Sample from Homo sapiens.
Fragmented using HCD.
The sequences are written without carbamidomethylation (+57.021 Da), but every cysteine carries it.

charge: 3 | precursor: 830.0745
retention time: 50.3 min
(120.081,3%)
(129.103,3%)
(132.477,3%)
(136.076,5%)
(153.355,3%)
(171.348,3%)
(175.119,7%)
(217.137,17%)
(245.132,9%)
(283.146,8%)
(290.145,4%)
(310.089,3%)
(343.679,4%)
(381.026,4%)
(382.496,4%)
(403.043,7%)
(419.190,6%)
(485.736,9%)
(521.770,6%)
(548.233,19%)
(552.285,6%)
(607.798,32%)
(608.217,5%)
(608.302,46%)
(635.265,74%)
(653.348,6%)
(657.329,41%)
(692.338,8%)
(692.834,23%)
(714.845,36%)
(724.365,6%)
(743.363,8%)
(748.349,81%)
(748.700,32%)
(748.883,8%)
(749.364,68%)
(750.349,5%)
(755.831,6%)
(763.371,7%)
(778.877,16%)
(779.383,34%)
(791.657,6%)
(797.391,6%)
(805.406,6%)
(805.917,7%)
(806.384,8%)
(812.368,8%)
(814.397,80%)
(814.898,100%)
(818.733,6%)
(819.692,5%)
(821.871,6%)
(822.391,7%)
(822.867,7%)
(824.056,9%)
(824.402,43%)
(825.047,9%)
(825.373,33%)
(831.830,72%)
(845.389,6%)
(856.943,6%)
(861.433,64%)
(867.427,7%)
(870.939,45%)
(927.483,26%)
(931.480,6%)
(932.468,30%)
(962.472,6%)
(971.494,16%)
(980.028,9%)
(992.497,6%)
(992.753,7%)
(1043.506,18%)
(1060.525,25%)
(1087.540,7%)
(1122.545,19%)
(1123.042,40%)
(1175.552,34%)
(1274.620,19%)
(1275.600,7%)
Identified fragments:
ion	m/z
y1+	175.12
y2+	290.15
y3+	419.19
y4+	548.23
y5+	635.27
y6+	748.35
y7+	861.43
y8+	932.47
y9+	1060.53
y10+	1175.55
y11+	1274.62
y19++	1122.55
y19+++	748.70
b2+	245.13
b10++	607.80
b11++	657.33
b12++	714.85
b13++	778.88
b14++	814.40
b15++	870.94
b16++	927.48
y9-NH3+	1043.51
y12-H2O++	692.83
b17-NH3++	962.47
a2+	217.14
precursor-NH3+++	824.40
b10++ isotope	608.30
b14++ isotope	814.90
y19++ isotope	1123.04
Proposed sequence: MLPHLHNGWQVDQAILSEEDR (99%)
Modified residues: none | Elemental formula: C108H166N32O34S | Monoisotopic mass: 2487.1965 Da | Mass error: +2.1 ppm | Backbone bonds with an ion: 12 of 20 | Source protein: Thioredoxin-like protein 4A (TXNL4A, P83876) | Neutral mass: 2487.202 Da